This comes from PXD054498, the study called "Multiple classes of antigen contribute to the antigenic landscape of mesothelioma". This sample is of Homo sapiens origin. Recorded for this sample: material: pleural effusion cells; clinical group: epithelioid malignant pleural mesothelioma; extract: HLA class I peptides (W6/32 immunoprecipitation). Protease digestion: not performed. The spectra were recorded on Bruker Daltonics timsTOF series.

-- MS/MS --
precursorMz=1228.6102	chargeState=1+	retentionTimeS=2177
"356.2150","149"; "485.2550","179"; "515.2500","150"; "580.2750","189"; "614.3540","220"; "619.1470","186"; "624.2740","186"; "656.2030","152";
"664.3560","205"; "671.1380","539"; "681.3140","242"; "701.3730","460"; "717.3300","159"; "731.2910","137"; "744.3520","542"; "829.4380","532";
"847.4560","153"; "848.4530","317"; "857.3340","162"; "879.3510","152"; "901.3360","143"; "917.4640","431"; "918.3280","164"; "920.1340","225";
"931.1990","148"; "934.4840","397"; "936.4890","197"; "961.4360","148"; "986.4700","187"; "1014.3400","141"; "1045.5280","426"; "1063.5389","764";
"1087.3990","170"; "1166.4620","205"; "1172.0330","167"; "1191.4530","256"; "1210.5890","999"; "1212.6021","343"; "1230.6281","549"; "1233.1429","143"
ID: EILEKSFSEF
Confidence: near certain, 99%
Could also be: none in contention
Modified residues: none | Elemental formula: C57H85N11O19 | Theoretical neutral mass: 1227.6023 Da | Error: +0.5 ppm | Share of listed intensity explained: 42% | Bond coverage: 6 of 9 | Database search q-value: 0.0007 | From protein: Heterogeneous nuclear ribonucleoprotein R (HNRNPR, O43390) | Location: 355-364 | Observed mass: 1227.603 Da
Annotated peaks: y(6) (744.3520) | y(8) (986.4700) | b(3) (356.2150) | b(4) (485.2550) | b(7) (847.4560) | b(8) (934.4840) | b(9) (1063.5389) | b(7)-H2O (829.4380) | b(8)-NH3 (917.4640) | b(9)-H2O (1045.5280) | p-H2O (1210.5890)